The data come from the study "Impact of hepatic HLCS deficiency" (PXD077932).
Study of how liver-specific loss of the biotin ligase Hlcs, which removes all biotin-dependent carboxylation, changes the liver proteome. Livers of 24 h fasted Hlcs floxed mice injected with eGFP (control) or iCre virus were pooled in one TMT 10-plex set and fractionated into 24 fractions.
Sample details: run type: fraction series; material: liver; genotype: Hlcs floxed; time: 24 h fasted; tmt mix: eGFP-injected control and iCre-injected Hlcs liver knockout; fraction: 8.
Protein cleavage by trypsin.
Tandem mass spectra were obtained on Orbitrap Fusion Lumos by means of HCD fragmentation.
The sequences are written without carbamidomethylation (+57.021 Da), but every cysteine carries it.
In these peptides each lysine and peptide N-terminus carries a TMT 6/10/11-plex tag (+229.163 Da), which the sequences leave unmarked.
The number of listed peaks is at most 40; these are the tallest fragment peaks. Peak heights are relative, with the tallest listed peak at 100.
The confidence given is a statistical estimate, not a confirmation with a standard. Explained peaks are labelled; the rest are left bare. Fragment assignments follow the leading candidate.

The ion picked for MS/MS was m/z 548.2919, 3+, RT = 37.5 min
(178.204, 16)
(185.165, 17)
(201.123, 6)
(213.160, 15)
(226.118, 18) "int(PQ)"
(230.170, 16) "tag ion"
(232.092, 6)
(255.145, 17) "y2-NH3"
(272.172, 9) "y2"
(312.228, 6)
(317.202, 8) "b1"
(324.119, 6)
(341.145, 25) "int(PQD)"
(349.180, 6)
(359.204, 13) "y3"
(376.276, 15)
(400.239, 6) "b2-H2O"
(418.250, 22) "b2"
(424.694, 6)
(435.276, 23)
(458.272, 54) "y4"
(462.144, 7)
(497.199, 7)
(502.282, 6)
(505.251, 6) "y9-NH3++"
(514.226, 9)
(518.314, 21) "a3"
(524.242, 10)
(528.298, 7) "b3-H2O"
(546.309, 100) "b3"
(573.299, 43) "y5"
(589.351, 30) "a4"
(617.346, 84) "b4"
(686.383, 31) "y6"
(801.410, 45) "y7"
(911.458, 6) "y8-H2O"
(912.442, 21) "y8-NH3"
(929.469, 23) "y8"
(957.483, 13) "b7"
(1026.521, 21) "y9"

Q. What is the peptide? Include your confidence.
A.
#1 STQAPQDIDVSPR - 99%

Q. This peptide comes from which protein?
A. Cytochrome P450 2A5 (Cyp2a5, P20852), residues 464 to 476.

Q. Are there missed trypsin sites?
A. No missed cleavages.

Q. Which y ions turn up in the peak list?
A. y2, y3, y4, y5, y6, y7, y8 and y9.